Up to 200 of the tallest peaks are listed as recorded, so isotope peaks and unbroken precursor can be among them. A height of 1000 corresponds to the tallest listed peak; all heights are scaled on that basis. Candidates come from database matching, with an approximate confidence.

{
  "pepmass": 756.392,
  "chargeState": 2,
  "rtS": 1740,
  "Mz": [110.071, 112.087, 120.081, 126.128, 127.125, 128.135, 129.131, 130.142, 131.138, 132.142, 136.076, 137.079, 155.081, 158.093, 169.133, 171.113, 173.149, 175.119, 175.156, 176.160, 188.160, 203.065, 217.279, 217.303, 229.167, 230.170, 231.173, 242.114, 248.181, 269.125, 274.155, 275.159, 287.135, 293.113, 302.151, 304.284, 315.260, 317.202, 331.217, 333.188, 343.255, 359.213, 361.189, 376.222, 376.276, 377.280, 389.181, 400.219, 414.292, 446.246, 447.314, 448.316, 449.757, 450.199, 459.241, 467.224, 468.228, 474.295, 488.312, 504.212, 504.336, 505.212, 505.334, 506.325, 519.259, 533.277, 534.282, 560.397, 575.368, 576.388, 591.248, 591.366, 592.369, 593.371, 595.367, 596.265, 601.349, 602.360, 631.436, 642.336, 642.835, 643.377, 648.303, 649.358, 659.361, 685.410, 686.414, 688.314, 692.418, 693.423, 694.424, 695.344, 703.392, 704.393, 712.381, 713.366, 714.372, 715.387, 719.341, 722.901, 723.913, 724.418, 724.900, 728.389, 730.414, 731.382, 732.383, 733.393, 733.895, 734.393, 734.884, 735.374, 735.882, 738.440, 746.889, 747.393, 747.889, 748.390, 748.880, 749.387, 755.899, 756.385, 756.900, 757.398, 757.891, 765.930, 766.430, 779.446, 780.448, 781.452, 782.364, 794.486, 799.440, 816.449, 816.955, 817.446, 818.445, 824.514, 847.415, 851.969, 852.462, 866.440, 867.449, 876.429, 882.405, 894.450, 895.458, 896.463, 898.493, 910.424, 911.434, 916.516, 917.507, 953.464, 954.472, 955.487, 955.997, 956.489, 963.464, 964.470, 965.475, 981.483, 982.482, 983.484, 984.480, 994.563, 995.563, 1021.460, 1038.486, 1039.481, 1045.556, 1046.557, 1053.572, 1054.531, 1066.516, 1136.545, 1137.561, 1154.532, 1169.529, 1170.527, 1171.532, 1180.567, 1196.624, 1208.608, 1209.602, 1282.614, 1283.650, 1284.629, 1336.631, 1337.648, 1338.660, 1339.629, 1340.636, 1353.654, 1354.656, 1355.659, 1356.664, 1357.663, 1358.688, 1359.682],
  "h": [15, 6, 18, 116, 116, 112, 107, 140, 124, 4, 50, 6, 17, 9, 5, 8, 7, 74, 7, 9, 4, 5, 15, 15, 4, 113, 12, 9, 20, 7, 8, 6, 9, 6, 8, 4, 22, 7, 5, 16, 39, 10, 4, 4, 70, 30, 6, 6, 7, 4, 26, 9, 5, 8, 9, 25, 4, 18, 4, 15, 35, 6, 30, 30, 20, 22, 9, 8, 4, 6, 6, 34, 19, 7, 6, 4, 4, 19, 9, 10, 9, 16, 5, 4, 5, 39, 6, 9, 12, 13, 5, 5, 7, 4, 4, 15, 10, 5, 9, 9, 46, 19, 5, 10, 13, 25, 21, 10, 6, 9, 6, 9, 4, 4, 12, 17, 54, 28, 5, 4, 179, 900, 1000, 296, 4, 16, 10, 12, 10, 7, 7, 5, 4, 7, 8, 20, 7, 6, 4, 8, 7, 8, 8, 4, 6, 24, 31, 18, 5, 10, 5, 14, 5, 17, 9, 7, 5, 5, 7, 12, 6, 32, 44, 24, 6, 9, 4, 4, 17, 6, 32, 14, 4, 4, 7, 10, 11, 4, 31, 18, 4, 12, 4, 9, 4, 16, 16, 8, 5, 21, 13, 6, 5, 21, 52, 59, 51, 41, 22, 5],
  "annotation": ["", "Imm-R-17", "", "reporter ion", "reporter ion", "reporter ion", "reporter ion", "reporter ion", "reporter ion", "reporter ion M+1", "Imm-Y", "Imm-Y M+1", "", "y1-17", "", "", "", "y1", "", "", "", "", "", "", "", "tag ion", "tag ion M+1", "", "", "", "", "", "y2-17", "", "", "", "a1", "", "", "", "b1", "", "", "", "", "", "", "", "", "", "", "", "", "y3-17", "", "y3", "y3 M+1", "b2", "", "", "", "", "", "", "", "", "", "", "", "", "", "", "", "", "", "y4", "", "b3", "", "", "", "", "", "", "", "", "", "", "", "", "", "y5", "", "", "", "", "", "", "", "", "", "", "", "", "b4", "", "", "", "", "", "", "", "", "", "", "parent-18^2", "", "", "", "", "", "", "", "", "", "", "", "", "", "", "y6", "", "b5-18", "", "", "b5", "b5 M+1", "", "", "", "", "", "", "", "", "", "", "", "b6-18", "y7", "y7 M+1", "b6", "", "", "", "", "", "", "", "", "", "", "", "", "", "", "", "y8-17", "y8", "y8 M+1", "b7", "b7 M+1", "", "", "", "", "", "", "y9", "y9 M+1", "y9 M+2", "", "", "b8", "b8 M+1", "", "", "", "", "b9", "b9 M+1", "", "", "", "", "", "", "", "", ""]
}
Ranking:
#1 [TMT6plex]-LMQQSVEYER, almost certain
Mods: a TMT 6/10/11-plex tag on the N-terminus | Molecular formula: C62[13C]4H107N16[15N]O21S | Monoisotopic mass: 1510.7653 Da | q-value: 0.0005 | Source protein: T-complex 11 like 1 (Tcp11l1, A0A8I5ZPS2) | Position in protein: 238-247 | Precursor neutral mass: 1510.769 Da | Peptide ends: one end was not made by the enzyme | Residues whose order the peaks leave open: none

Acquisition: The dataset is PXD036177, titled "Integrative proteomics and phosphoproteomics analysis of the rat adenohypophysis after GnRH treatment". The sample analysed here came from Rattus norvegicus. Experimental condition: material: adenohypophysis; multiplexed conditions: negative control and GnRH (gonadorelin) treated. The protein sample was treated with trypsin for digestion. For these measurements the instrument was Q Exactive HF and fragmentation was done by HCD.